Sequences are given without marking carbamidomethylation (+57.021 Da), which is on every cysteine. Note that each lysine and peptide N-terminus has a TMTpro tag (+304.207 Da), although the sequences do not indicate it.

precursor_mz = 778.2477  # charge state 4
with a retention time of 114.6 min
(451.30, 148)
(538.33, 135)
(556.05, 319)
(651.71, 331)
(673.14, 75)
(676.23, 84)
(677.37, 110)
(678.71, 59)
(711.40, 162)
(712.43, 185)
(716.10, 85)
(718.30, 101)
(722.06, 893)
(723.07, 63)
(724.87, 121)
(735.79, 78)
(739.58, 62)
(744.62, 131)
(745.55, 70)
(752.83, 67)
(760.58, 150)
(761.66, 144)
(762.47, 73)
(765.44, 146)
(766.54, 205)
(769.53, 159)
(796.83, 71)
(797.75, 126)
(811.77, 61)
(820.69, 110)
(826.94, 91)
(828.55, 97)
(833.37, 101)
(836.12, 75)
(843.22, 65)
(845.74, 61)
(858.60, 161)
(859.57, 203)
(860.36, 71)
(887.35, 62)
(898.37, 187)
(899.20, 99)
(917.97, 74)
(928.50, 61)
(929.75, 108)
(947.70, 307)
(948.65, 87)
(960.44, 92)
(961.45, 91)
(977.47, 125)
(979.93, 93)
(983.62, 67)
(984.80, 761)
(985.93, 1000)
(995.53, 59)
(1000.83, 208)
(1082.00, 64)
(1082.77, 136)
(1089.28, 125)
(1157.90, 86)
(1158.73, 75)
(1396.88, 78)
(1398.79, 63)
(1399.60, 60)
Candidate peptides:
1. IFIKPNAQKPLPQALSK - very strong
Modified residues: only the fixed ones
Formula: C121[13C]28H249N27[15N]8O34
Calculated monoisotopic mass: 3108.9533 Da
Error: +2.7 ppm
Source protein: Exosome complex component 10 (EXOSC10, Q01780)
Residues: 202-218
Interpreted peaks: 722.06 (b11(3+)) | 651.71 (y3 or b9(3+)) | 556.05 (b4(2+)) | 947.70 (y6) | 1000.83 (y13(2+)) | 859.57 (y10(2+)) | 898.37 (y16(3+)) | 451.30 (y1) | 538.33 (y2) | 977.47 (b9(2+)) | 820.69 (b14(3+)) | 948.65 (y6+i) | 1157.90 (y8) | 1158.73 (y8+i) | 811.77 (y14(3+))

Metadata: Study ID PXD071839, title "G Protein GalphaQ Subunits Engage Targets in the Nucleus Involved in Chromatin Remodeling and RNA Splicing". The analysed material came from Homo sapiens. Proximity labeling screen to identify signaling partners of the G protein alpha subunit Galphaq in HEK293A cells using TurboID fused to wild-type or constitutively active (Q209L) Galphaq, with a plasma membrane-targeted TurboID-CaaX as a non-specific control, each in triplicate. Biotinylated proteins were captured by streptavidin and quantified by TMT10plex multiplexed LC-MS/MS. Experimental condition: strain: HEK293A; material: cells; extract: streptavidin pulldown of biotinylated proteins; multiplexed conditions: Galphaq(Q209L)-TurboID, Galphaq(wild type)-TurboID, TurboID-CaaX control. Proteins were cut into peptides with trypsin. Mass spectrometer: Orbitrap Fusion. Fragmentation method: CID. Fragment m/z values are accurate only to about 0.5.